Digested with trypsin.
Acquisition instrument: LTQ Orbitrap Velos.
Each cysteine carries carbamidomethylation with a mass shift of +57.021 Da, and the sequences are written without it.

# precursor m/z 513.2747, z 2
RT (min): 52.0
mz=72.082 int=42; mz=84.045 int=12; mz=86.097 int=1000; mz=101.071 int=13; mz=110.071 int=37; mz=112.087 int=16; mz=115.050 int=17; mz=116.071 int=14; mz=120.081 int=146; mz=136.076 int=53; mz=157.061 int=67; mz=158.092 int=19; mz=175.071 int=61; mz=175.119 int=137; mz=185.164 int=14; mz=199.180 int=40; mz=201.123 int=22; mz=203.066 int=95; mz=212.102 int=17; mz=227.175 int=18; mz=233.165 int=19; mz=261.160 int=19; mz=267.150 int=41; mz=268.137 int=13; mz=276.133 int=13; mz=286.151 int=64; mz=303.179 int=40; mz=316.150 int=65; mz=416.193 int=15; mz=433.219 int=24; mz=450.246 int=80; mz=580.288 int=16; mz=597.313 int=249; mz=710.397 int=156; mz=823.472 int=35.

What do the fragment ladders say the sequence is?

For precursor m/z 513.2747 and charge 2+: neutral mass 1024.535 Da.

The y ladder begins at 19.018 (water plus a proton) and is read from the C-terminus:
y1 175.119: +156.101 = R
y2 303.179: +128.060 = Q
y3 450.246: +147.067 = F
y4 597.313: +147.067 = F
y5 710.397: +113.084 = L/I
Taking the last y ion from MH+ leaves 315.15 = unidentified residues

Reading the b ions from the N-terminus, with a proton (1.007) as the start:
b2 203.066: +202.059 = a mass that would fit A + M, or D + S
b3 316.150: +113.084 = L/I

The steps fix <gap 202.059>LLFFQR, where a mass stands for residues that they leave open. Each L may be isoleucine.

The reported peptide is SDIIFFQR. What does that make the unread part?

- SD: calculated 202.059, observed 202.059
Total: 1024.534 Da calculated, 1024.535 Da from the precursor.

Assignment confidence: 99%
Assignments: 175.119 = y1, 303.179 = y2, 450.246 = y3, 597.313 = y4, 710.397 = y5, 203.066 = b2, 316.150 = b3, 158.092 = y1-17, 286.151 = y2-17, 433.219 = y3-17, 580.288 = y4-17, 175.071 = a2, 199.180 = int(II-28), 227.175 = int(II), 233.165 = int(IF-28), 261.160 = int(IF), 276.133 = int(FQ), 84.045 = Q-17 immonium, 86.097 = L/I immonium, 101.071 = Q immonium, 112.087 = R-17 immonium, 120.081 = F immonium